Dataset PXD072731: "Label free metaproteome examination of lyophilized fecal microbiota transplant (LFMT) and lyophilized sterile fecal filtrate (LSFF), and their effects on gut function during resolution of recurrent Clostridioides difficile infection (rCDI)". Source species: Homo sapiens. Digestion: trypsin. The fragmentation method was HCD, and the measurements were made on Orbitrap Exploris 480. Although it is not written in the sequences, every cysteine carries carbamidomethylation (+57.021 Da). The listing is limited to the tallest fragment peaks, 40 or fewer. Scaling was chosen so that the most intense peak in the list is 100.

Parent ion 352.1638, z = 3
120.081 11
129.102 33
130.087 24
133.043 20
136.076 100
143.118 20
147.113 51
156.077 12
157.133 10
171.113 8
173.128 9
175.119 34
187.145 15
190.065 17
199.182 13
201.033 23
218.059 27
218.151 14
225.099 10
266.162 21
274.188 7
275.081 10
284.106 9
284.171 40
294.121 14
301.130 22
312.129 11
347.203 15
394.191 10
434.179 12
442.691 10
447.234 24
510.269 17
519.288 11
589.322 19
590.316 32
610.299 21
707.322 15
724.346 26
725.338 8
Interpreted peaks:
  147.113 y1+ +K
  284.171 y2+ +H
  447.234 y3+ +Y
  610.299 y4+ +Y
  724.346 y5+ +N
  442.691 y6++ +C
  171.113 b2+ +LG
  129.102 y1-H2O+
  130.087 y1-NH3+
  266.162 y2-H2O+
  707.322 y5-NH3+
  434.179 y6-NH3++
  143.118 a2+
  190.065 internal GC-CO
  218.059 internal GC
  275.081 internal CN
  301.130 internal YH
  133.043 immonium C(cam)
  136.076 immonium Y
Proposed sequence: LGCNYYHK, firm, 99%
Modified residues: only the fixed ones | Molecular formula: C47H67N13O13S | Calculated mass: 1053.4702 Da | Precursor error: -0.6 ppm | Intensity explained: 62% | Backbone bonds with an ion: 6 of 7 | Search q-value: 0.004 | Taxon: Homo sapiens | Order not shown by the fragments: L1-G2